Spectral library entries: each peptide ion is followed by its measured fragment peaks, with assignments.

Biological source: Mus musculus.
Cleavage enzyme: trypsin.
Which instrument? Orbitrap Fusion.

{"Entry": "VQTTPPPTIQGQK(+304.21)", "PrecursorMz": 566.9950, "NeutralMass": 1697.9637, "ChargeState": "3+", "data": [[117.102,28],[167.118,7,"internal PP-28"],[168.077,8],[169.061,14],[171.113,10,"internal TP-28"],[181.097,11,"internal TP-18"],[181.535,10],[185.092,17],[186.087,13,"internal QG"],[187.144,7],[194.081,10],[195.113,18,"internal PP"],[199.108,16,"internal TP"],[211.108,29,"b2-17"],[228.135,50,"b2"],[230.170,10],[242.150,9,"internal IQ"],[250.148,9],[278.151,23,"internal TPP-18"],[281.188,9],[281.680,11,"y2-17^2"],[294.182,10],[296.161,16,"internal TPP"],[297.120,11],[305.215,14,"whole tag"],[311.172,16,"b3-18"],[312.672,10],[329.183,9,"b3"],[349.188,16],[365.217,11],[373.728,23],[375.204,66],[381.251,9],[388.289,18],[391.234,6],[393.214,42,"internal TPPP"],[409.245,6,"internal PPTI"],[412.220,16,"b4-18"],[430.230,9,"b4"],[450.318,7],[451.321,100,"y1"],[460.293,7],[478.304,13],[488.288,10],[506.298,12,"internal PPPTI"],[509.273,11,"b5-18"],[527.284,7,"b5"],[537.306,11,"internal PPTIQ"],[538.327,12,"y7^2"],[562.354,16,"y2-17"],[578.339,11,"y8-17^2"],[579.380,22,"y2"],[586.853,49,"y8^2"],[619.374,10,"y3-17"],[626.375,8,"y9-18^2"],[634.358,8,"internal PPPTIQ"],[635.381,14,"y9^2"],[636.402,96,"y3"],[747.434,30,"y4-17"],[764.461,25,"y4"],[786.417,10],[804.427,9,"b8-18"],[1075.647,13,"y7"],[1172.699,7,"y8"]]}
Reliability: confident

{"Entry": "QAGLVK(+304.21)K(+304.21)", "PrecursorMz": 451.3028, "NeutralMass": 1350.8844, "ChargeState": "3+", "data": [[110.060,8],[143.118,37],[154.098,83],[155.082,96],[171.113,7],[172.109,55,"a2"],[182.093,49,"b2-18"],[183.077,51,"b2-17"],[185.165,7],[200.104,43,"b2"],[212.104,9],[230.171,36],[232.178,13],[233.181,15],[239.115,48,"b3-18"],[240.099,19,"b3-17"],[242.151,7,"internal AGL"],[257.125,28,"b3"],[304.212,6],[305.216,97,"whole tag"],[324.204,38],[325.188,69],[352.199,35,"b4-18"],[353.183,20,"b4-17"],[388.289,74],[423.273,7],[441.815,7],[442.316,100,"y2^2"],[445.300,6,"p-18^3"],[461.306,49],[491.851,49,"y3^2"],[532.380,15],[560.375,8],[576.904,16,"y5^2"],[579.417,7],[590.387,5],[612.423,8,"y6^2"],[651.452,5],[654.462,8],[678.487,5],[702.486,9,"internal GLVK(+304.21)"],[722.489,26],[723.489,30],[726.500,25],[728.506,25],[729.506,30],[821.558,15],[822.558,17],[825.568,11],[827.575,13],[828.575,16],[848.592,5],[991.664,11],[992.663,14],[995.674,10],[997.681,9],[998.681,13],[1011.612,6],[1013.612,6],[1015.615,6],[1019.636,5],[1023.649,7],[1025.647,6],[1069.719,5]]}
Reliability: confident

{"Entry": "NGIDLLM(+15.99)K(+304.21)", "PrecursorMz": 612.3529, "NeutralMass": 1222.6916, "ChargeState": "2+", "data": [[115.396,5],[115.544,5],[120.081,37],[144.077,22,"a2"],[145.061,25],[172.072,69,"b2"],[180.103,10],[191.736,7],[201.124,18],[216.234,8],[229.119,17],[230.172,19],[232.178,15],[239.152,9],[240.135,29],[257.162,11,"a3"],[267.683,9],[268.131,16,"b3-17"],[285.157,36,"b3"],[286.141,10,"internal GID"],[301.338,9],[305.215,21,"whole tag"],[311.691,8],[353.220,15],[362.236,17],[366.131,13],[369.917,9],[382.174,14,"b4-18"],[382.535,9],[400.184,37,"b4"],[402.212,10],[441.207,9],[447.327,26],[450.448,8],[451.322,90,"y1"],[468.247,18],[475.322,30],[534.359,100,"y2-64"],[598.360,57,"y2"],[647.443,43,"y3-64"],[648.888,11],[667.568,10],[711.441,17,"y3"],[748.493,22],[760.526,16,"y4-64"],[851.970,11],[875.556,24,"y5-64"],[944.414,10],[967.567,11],[1063.676,18],[1068.690,10],[1115.661,9],[1233.993,9]]}
Reliability: confident

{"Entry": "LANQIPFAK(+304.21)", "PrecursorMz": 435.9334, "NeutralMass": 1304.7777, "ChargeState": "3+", "data": [[110.123,9],[110.302,11],[120.079,11],[120.081,100,"F immonium"],[125.203,11],[144.770,12],[153.758,14],[157.134,29,"a2"],[160.368,12],[161.092,14],[169.321,15],[174.197,15],[174.444,13],[181.546,19],[181.609,15],[185.128,18,"b2"],[203.114,17],[214.675,15],[217.134,39],[226.082,24],[226.865,16],[230.171,22],[243.110,42],[257.789,16],[280.080,17],[299.172,22,"b3"],[305.215,21,"whole tag"],[314.147,36,"internal ANQ"],[316.199,40],[325.950,18],[334.153,18],[356.193,19,"internal NQI"],[361.439,18],[365.183,22],[366.234,18],[382.210,17],[390.155,16],[410.205,20,"b4-17"],[425.451,16],[427.232,56,"b4"],[451.321,100,"y1"],[495.291,20],[507.654,17],[522.359,88,"y2"],[537.135,17],[587.451,19],[669.429,26,"y3"],[857.414,18],[1038.196,17],[1069.776,20],[1152.166,20],[1179.281,17]]}
Reliability: confident

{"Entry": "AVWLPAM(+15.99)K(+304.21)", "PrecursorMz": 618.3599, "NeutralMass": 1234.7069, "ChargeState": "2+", "data": [[122.406,2],[125.028,2],[141.103,7,"internal PA-28"],[143.118,9,"a2"],[159.092,100,"W immonium"],[167.223,2],[169.098,5,"internal PA"],[171.113,8,"b2"],[181.714,3],[187.087,7],[199.955,3],[200.145,3],[206.755,3],[218.084,3],[232.447,3],[255.150,3],[257.772,3],[272.177,4],[288.197,3],[303.202,4],[305.216,4,"whole tag"],[335.201,3],[351.729,6,"y4-64^2"],[357.194,14,"b3"],[383.728,12,"y4^2"],[451.322,19,"y1"],[470.277,4,"b4"],[534.360,12,"y2-64"],[598.358,5,"y2"],[605.398,11,"y3-64"],[643.001,3],[669.395,6,"y3"],[702.451,48,"y4-64"],[766.448,12,"y4"],[1114.135,4],[1215.691,3]]}
Reliability: confident